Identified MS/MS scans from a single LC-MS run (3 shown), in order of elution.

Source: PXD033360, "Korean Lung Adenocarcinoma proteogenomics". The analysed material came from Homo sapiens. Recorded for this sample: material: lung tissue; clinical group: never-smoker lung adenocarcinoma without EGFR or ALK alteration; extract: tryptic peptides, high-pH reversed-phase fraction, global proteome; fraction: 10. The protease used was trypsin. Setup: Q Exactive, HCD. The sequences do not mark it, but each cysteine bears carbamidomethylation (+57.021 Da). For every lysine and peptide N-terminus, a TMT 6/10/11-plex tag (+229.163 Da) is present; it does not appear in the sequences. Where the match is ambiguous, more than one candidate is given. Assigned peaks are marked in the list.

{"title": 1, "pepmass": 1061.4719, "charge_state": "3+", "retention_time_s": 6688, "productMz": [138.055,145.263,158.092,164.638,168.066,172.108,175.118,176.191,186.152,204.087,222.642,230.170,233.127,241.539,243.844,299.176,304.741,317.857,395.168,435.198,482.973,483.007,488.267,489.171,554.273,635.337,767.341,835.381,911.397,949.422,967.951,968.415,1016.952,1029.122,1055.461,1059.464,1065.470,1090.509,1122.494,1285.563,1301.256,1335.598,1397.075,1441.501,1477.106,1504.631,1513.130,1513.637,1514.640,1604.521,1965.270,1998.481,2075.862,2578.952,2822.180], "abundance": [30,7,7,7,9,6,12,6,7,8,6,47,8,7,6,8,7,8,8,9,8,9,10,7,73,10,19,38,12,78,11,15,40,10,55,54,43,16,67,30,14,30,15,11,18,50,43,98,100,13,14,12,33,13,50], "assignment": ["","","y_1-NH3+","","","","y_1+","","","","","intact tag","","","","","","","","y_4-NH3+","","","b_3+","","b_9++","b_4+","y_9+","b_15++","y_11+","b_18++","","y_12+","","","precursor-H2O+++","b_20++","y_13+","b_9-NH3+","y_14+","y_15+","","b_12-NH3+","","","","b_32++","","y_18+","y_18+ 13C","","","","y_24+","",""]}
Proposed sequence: SGNFGGSRN[Deamidated]MGGPYGGGNYGPGGSGGSGGYGGR
P(correct): 90%
Chemical formula: C129[13C]4H193N42[15N]O47S; Cleavages seen: 11 of 32; Species: Homo sapiens; Measured neutral mass: 3181.394 Da

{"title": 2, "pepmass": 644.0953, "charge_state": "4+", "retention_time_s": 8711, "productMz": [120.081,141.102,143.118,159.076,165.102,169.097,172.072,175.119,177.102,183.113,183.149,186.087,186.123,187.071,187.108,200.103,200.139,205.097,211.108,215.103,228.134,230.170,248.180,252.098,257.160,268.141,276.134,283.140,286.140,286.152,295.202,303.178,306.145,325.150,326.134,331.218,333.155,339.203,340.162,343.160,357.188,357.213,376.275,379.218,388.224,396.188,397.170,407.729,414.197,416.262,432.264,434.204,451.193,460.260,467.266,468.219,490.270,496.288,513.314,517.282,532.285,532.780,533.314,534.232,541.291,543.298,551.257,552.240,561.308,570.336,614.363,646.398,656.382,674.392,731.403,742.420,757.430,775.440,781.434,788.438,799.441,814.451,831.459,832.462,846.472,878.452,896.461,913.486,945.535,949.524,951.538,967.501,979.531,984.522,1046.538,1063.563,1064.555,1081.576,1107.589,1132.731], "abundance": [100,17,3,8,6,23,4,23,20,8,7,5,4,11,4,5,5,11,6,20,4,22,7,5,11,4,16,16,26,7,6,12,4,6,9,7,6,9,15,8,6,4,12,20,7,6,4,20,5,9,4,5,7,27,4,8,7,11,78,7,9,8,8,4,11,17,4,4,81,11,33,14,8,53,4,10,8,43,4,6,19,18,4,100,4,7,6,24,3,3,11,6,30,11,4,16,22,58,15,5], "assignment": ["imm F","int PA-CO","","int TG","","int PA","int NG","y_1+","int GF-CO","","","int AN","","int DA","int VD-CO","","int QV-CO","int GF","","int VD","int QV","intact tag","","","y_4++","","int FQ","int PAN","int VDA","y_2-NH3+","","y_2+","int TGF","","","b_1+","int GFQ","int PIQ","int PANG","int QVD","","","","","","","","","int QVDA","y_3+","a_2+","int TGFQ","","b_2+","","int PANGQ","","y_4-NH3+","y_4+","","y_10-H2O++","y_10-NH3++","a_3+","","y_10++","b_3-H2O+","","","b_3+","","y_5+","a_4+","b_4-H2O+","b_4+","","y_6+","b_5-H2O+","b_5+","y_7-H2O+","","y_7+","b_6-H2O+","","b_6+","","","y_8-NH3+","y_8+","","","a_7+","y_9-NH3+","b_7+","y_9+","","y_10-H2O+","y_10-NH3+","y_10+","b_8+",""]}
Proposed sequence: TETITGFQVDAVPANGQTPIQR picked at isotope +1
P(correct): 99%
Chemical formula: C109[13C]4H183N30[15N]O37; Cleavages seen: 18 of 21; Species: Homo sapiens; Measured neutral mass: 2572.352 Da (M+1 peak)

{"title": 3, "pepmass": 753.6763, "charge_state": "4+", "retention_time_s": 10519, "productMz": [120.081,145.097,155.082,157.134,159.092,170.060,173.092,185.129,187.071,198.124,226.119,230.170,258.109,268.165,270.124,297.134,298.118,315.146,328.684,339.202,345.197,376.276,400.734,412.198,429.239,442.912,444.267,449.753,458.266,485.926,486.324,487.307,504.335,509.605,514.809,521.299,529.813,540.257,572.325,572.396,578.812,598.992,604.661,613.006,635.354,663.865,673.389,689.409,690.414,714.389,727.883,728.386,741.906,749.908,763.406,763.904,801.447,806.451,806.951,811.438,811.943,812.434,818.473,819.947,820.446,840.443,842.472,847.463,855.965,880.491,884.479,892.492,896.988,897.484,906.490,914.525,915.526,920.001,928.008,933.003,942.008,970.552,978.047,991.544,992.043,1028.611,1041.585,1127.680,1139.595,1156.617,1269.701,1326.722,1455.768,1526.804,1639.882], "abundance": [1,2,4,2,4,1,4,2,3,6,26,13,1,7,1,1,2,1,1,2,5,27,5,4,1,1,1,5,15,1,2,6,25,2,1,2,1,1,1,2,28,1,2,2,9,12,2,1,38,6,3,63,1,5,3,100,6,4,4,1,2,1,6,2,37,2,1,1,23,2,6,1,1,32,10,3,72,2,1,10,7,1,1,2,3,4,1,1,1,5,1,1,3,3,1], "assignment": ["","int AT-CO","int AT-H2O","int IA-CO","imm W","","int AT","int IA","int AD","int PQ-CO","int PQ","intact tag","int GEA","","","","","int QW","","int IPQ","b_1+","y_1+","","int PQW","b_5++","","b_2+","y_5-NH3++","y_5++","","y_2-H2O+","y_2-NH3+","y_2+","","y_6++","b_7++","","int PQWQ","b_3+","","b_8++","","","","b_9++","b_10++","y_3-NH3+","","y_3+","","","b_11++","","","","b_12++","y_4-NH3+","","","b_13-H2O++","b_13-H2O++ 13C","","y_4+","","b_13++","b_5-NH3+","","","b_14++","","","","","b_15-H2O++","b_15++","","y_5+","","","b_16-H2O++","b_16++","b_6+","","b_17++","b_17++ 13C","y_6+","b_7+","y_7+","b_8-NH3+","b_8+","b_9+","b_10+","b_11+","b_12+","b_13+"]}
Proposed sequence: DVQREIADLGEALATAVIPQWQK picked at isotope +2
P(correct): 99%
Chemical formula: C129[13C]8H223N33[15N]2O40; Cleavages seen: 21 of 22; Species: Homo sapiens; Measured neutral mass: 3010.676 Da (M+2 peak)